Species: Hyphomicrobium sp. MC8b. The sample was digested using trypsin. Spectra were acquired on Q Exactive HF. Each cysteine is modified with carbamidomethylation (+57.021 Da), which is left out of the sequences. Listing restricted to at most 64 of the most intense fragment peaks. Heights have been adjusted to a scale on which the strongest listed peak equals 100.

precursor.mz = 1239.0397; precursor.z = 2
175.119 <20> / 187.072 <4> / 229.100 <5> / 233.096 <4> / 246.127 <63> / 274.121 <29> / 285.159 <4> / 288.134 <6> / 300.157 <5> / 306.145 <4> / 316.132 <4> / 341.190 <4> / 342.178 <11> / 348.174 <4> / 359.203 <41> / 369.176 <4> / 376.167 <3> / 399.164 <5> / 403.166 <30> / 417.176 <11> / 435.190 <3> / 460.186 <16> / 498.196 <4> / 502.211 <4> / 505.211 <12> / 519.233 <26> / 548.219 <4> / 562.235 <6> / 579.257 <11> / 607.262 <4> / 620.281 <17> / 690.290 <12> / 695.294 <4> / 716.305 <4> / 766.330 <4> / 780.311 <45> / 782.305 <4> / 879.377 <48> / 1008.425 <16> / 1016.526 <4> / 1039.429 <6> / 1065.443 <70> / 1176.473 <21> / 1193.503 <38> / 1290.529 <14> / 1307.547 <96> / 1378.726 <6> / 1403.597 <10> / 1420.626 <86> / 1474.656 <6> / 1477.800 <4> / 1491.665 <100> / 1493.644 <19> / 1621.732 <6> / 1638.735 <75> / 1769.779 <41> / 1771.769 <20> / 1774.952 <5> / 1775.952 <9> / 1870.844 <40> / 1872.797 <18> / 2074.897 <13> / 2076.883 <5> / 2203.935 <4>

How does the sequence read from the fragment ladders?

A neutral mass of 2476.065 Da follows from the precursor at m/z 1239.0397 with charge 2+.

Starting from water plus a proton (19.018), the y series reads from the C-terminus:
y1 175.119: +156.101 = R
y3 359.203: +184.084 = tentatively P + S, order unknown
y4 519.233: +160.030 = C(+57.02)
y5 620.281: +101.048 = T
y6 780.311: +160.030 = C(+57.02)
y7 879.377: +99.066 = V
y8 1008.425: +129.048 = E
y9 1065.443: +57.018 = G
y10 1193.503: +128.060 = Q
y11 1307.547: +114.044 = N
y12 1420.626: +113.079 = L/I
y13 1491.665: +71.039 = A
y14 1638.735: +147.070 = F
y15 1769.779: +131.044 = M
y? 2074.897: +305.118 = residues not identified by this step
y? 2203.935: +129.038 = E
Remaining mass between the last y ion and MH+: 273.14 = residues not identified by this step

From the N-terminus, the b series, with one proton (1.007) as its origin:
b2 274.121: +273.114 = tentatively C(+57.02) + L/I, or S + W, order unknown
b3 403.166: +129.045 = E
b4 460.186: +57.020 = G

Joining the ladders at b 460.186 and y 1769.779: 248.11 = tentatively F + T, order unknown

These steps get as far as <gap 273.114>EG<gap 248.11>MFALNQGEVCTC<gap 184.084>R, leaving the gaps open. Each L may be isoleucine.

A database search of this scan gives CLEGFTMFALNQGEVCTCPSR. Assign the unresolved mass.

C[Carbamidomethyl]L weighs 273.115, for the gap of 273.114.
FT weighs 248.116, for the gap of 248.11.
PS weighs 184.085, for the gap of 184.084.
Whole peptide: calculated 2476.064 Da, measured 2476.065.

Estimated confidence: firm
Interpreted peaks: y1+ 175.119, EG internal 187.072, TM internal 233.096, a2+ 246.127, b2+ 274.121, GFT-H2O internal 288.134, LEG internal 300.157, GFT internal 306.145, y3-H2O+ 341.190, y3-NH3+ 342.178, y3+ 359.203, b3+ 403.166, EGFT internal 435.190, b4+ 460.186, y4-NH3+ 502.211, y4+ 519.233, y5+ 620.281, b6-H2O+ 690.290, y6+ 780.311, y7+ 879.377, y8+ 1008.425, b9-H2O+ 1039.429, y9+ 1065.443, y10-NH3+ 1176.473, y10+ 1193.503, y11-NH3+ 1290.529, y11+ 1307.547, y12-NH3+ 1403.597, y12+ 1420.626, y13-NH3+ 1474.656, y13+ 1491.665, y14+ 1638.735, y15+ 1769.779, y18+ 2074.897, y19+ 2203.935